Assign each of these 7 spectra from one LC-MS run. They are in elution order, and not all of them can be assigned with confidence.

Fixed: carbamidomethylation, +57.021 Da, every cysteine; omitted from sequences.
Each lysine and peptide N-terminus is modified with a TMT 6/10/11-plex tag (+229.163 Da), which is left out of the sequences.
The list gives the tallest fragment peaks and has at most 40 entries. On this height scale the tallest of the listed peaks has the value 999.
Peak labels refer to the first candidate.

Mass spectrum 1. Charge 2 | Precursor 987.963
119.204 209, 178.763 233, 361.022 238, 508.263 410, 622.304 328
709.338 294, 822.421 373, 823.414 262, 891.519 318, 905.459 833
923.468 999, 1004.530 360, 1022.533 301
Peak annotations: b2 +YD at 508.263 | b3 +N at 622.304 | b4 +S at 709.338 | b5 +L at 822.421 | b6 +T at 923.468 | b7 +V at 1022.533 | b6-H2O at 905.459 | b7-H2O at 1004.530
Match: YDNSLTVVSNASCTTN
P(correct): 0.90
Cleavages seen: 6 of 15 | Protein match: Glyceraldehyde-3-phosphate dehydrogenase (gapdh, Q5XJ10) | Protein's organism: Danio rerio

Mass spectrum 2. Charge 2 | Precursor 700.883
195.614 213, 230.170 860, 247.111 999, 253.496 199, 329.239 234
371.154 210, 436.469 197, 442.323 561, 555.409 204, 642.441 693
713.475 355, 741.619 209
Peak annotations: y2 +PM at 247.111 | b1 +V at 329.239 | b2 +I at 442.323 | b3 +I at 555.409 | b4 +S at 642.441 | b5 +A at 713.475 | internal-PSAD at 371.154 | tag ion at 230.170
Match: VIISAPSADAPM
P(correct): 0.99
Cleavages seen: 6 of 11 | Protein match: Glyceraldehyde-3-phosphate dehydrogenase (gapdh, Q5XJ10) | Protein's organism: Danio rerio

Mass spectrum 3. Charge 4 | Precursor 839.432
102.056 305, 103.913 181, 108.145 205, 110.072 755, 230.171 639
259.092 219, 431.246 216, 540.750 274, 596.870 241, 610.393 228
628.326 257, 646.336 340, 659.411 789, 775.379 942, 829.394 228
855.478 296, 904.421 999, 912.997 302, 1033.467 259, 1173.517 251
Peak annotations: y3 +PWK at 659.411 | y12++ at 855.478 | b3 +SGG at 431.246 | b5 +QS at 646.336 | b6 +E at 775.379 | b7 +E at 904.421 | b8 +E at 1033.467 | b5-H2O at 628.326 | b10-H2O at 1173.517 | internal-EE at 259.092 | Imm-E at 102.056 | Imm-H at 110.072 | tag ion at 230.171
Match: SGGQSEEEASLNLNAMNQLSLHRPWK
P(correct): 0.90
Cleavages seen: 7 of 25 | Protein match: Fructose-bisphosphate aldolase B (aldob, Q8JH71) | Protein's organism: Danio rerio

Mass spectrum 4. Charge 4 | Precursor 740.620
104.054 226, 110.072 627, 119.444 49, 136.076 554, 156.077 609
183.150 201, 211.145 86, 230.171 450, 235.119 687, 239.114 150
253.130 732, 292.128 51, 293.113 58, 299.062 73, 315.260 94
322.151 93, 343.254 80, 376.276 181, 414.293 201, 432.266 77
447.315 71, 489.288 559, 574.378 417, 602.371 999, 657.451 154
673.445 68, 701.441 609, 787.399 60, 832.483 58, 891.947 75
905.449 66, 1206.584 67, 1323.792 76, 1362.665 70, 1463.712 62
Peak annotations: y1 +H at 156.077 | y2 +P at 253.130 | b2 +TT at 432.266 | b3 +G at 489.288 | b4 +I at 602.371 | b5 +V at 701.441 | b6 +M at 832.483 | b10 at 1206.584 | y2-H2O at 235.119 | b16-H2O++ at 891.947 | a4 at 574.378 | a5 at 673.445 | internal-PI-CO at 183.150 | internal-PI at 211.145 | internal-TH at 239.114 | internal-GYA at 292.128 | internal-YE at 293.113 | Imm-M at 104.054 | Imm-H at 110.072 | Imm-Y at 136.076 | tag ion at 230.171
Match: TTGIVMDSGDGVTHTVPIYEGYALPH
P(correct): 0.90
Cleavages seen: 8 of 25

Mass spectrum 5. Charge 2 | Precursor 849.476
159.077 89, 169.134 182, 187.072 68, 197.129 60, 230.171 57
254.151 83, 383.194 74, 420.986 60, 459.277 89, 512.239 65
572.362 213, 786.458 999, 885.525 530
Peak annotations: b3 +TGA at 459.277 | b4 +I at 572.362 | b6 +VD at 786.458 | b7 +V at 885.525 | internal-GE-CO at 159.077 | internal-VP-CO at 169.134 | internal-GE at 187.072 | internal-VP at 197.129 | internal-PVG at 254.151 | internal-PVGE at 383.194 | internal-PVGEE at 512.239 | tag ion at 230.171
Match: TGAIVDVPVGEELLG
P(correct): 0.90
Cleavages seen: 4 of 14 | Protein match: ATP synthase subunit alpha (atp5fa1, Q08BA1) | Protein's organism: Danio rerio

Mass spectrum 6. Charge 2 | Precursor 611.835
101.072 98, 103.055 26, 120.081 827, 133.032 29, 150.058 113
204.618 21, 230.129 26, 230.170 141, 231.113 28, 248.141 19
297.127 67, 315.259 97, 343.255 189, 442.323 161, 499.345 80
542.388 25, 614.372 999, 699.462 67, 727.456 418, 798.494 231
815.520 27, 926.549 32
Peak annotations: y1 +M at 150.058 | y2 +F at 297.127 | b1 +I at 343.255 | b2 +V at 442.323 | b3 +G at 499.345 | b4 +D at 614.372 | b5 +L at 727.456 | b6 +A at 798.494 | b7 +Q at 926.549 | a1 at 315.259 | a5 at 699.462 | Imm-Q at 101.072 | Imm-F at 120.081 | tag ion at 230.170
Match: IVGDLAQFM
P(correct): 0.99
Cleavages seen: 8 of 8

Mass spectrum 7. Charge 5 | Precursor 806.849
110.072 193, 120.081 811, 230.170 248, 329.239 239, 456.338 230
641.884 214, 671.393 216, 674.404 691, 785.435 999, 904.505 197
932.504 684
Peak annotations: y5 at 674.404 | b1 +V at 329.239 | b4 +IND at 671.393 | b5 +N at 785.435 | b6 +F at 932.504 | a6 at 904.505 | Imm-H at 110.072 | Imm-F at 120.081 | tag ion at 230.170
Match: VINDNFVIVEGLMSTVHAITATQKTVDGPSGK isolated at M+1
P(correct): 0.60
Close rivals: none of these [0.40]

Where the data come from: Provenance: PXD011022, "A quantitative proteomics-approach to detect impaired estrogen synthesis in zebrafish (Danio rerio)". Derived from Danio rerio. Zebrafish were exposed for 21 days to the aromatase inhibitor fadrozole at 0, 0.1, 1 and 10 µg/L in a fish short-term reproduction assay to link aromatase inhibition with reproductive effects. Liver and gonad proteomes of each sex were quantified by TMT-6plex, with the dose groups and replicates pooled into one multiplexed run per tissue. Tissue homogenized in urea/thiourea/CHAPS/TEAB; TCEP reduction, iodoacetamide alkylation, overnight trypsin digestion; TMT-6plex labelling and pooling; nanoLC gradient 5–95% acetonitrile, data-dependent acquisition on Q Exactive. Recorded for this sample: material: liver; time: 21 days exposure. The digestion used trypsin. The peptides were measured on Q Exactive.